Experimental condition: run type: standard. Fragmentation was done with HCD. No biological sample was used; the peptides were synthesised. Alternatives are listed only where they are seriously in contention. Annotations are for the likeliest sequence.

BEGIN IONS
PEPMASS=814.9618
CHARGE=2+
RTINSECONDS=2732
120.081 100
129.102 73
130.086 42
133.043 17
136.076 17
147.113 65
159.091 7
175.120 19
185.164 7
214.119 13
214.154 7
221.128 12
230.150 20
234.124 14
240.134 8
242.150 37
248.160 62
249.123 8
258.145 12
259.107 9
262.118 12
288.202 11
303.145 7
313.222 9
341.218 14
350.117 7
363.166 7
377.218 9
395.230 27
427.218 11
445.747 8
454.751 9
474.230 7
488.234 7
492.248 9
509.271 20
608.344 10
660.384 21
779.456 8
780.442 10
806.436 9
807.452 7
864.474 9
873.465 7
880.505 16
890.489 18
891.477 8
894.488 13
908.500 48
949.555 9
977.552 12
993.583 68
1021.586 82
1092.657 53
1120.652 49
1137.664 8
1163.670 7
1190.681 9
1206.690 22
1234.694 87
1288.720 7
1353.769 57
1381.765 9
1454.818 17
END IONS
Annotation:
120.081  imm(F)
129.102  y1-H2O
130.086  y1-NH3
136.076  imm(Y)
147.113  y1
214.119  internal-VN
214.154  a3
221.128  internal-FT-CO
230.150  y2-H2O
234.124  internal-NF-CO
242.150  b3
248.160  y2
249.123  internal-FT
262.118  internal-NF
313.222  a4
341.218  b4
363.166  internal-NFT
377.218  y3-H2O
395.230  y3
445.747  b8-H2O 2+
454.751  b8 2+
492.248  y4-NH3
509.271  y4
608.344  y5
660.384  b6
779.456  a7
807.452  b7
880.505  a8
890.489  b8-H2O
891.477  b8-NH3
908.500  b8
993.583  a9
1021.586  b9
1092.657  a10
1120.652  b10
1234.694  b11
1353.769  a12
1381.765  b12
Call: AGIVYRFTIVNFTK
Confidence: 99%
Molecular formula: C78H121N19O19
Calculated monoisotopic mass: 1627.9086 Da
Precursor error: +0.3 ppm
Precursor neutral mass: 1627.909 Da
Order not shown by the fragments: A1-I3, Y5-R6